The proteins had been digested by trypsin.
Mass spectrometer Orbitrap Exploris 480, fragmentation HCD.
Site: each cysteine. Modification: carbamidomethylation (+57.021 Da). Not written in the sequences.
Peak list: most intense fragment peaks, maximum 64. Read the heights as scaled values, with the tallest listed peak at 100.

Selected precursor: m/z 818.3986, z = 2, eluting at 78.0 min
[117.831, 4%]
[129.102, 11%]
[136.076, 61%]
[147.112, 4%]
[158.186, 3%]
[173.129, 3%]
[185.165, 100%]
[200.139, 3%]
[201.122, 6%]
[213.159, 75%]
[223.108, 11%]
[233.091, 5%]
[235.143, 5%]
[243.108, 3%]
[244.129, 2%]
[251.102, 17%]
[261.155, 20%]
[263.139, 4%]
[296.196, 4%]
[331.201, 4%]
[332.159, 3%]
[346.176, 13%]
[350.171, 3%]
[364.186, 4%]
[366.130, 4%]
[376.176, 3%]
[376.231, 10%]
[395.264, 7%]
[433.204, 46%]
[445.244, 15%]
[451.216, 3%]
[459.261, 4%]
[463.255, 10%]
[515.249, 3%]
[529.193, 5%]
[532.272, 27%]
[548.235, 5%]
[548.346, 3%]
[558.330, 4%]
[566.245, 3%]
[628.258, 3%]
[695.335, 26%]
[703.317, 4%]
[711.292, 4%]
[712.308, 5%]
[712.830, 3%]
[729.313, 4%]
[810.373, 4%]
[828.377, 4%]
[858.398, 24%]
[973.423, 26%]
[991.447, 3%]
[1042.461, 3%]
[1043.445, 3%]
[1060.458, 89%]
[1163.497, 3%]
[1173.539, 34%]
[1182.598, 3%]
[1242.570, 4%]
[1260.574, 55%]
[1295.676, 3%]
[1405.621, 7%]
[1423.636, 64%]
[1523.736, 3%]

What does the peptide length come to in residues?
Its length is 14 residues.

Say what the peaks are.
| m/z | ion |
|---|---|
| 147.112 | y1 +K |
| 261.155 | y2 +N |
| 433.204 | y4 +GD |
| 532.272 | y5 +V |
| 695.335 | y6 +Y |
| 858.398 | y7 +Y |
| 973.423 | y8 +D |
| 1060.458 | y9 +S |
| 1173.539 | y10 +L |
| 1260.574 | y11 +S |
| 1423.636 | y12 +Y |
| 213.159 | b2 +LV |
| 463.255 | b4 +YS |
| 129.102 | y1-H2O |
| 244.129 | y2-NH3 |
| 515.249 | y5-NH3 |
| 1242.570 | y11-H2O |
| 1405.621 | y12-H2O |
| 703.317 | y12-H2O++ |
| 445.244 | b4-H2O |
| 558.330 | b5-H2O |
| 185.165 | a2 |
| 173.129 | SL-CO internal |
| 201.122 | SL internal |
| 223.108 | YS-CO internal |
| 233.091 | YS-H2O internal |
| 235.143 | VY-CO internal |
| 251.102 | YS internal |
| 263.139 | VY internal |
| 332.159 | VYS-H2O internal |
| 346.176 | YSL-H2O internal |
| 350.171 | VYS internal |
| 364.186 | YSL internal |
| 366.130 | SDY internal |
| 451.216 | YSLS internal |
| 529.193 | SDYY internal |
| 136.076 | imm Y |

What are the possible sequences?
LVYSLSDYYVGDNK
Confidence: firm

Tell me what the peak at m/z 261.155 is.
mz=261.155; ion=y2; description=the last 2 residues (NK), charge 1+

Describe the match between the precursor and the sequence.
The calculated m/z is 818.3987, so the error is -0.1 ppm.

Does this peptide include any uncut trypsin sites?
Missed sites: 0.